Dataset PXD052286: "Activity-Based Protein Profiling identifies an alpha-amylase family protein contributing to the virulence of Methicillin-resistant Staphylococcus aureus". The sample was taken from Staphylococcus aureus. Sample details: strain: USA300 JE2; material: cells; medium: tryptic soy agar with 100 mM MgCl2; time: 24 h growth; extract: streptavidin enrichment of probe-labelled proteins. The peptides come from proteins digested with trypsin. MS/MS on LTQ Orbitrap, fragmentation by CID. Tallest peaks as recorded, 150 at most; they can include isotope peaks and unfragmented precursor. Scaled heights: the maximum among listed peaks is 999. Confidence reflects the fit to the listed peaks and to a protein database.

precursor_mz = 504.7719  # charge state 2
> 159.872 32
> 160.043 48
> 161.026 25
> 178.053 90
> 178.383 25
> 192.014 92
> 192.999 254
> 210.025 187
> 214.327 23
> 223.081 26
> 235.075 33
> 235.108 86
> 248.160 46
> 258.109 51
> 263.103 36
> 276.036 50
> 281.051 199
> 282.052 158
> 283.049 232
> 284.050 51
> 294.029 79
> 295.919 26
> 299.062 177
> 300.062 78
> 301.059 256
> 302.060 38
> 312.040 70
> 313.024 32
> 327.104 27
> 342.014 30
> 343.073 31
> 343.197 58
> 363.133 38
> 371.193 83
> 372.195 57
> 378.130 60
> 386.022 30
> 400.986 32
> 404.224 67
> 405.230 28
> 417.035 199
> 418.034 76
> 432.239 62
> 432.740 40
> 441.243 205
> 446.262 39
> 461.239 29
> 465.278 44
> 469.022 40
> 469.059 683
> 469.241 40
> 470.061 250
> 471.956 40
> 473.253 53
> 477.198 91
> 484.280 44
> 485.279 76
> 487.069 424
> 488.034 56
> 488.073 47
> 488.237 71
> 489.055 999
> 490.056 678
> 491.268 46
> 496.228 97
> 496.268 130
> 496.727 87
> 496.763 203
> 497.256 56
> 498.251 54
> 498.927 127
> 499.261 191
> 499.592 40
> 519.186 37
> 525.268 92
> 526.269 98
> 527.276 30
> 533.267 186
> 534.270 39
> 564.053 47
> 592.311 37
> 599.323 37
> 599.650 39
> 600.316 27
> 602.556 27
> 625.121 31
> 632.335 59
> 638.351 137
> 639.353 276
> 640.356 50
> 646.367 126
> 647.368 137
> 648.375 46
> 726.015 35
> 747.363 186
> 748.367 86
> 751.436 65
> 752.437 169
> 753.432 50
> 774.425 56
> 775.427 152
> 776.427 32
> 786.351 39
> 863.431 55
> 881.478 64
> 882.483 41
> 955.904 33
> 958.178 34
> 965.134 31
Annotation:
ion	m/z
y2 +TK	248.16
y4 +NY	525.27
y5 +I	638.35
y6 +I	751.44
b3 +GAE	258.11
b4 +I	371.19
b5 +I	484.28
a4	343.20
Top hit: GAEIINYTK
Posterior probability: 90%
Mods: none
Chemical formula: C45H73N11O15
Explained intensity: 5%
Protein match: Aerobic glycerol-3-phosphate dehydrogenase (glpD, Q99UH2)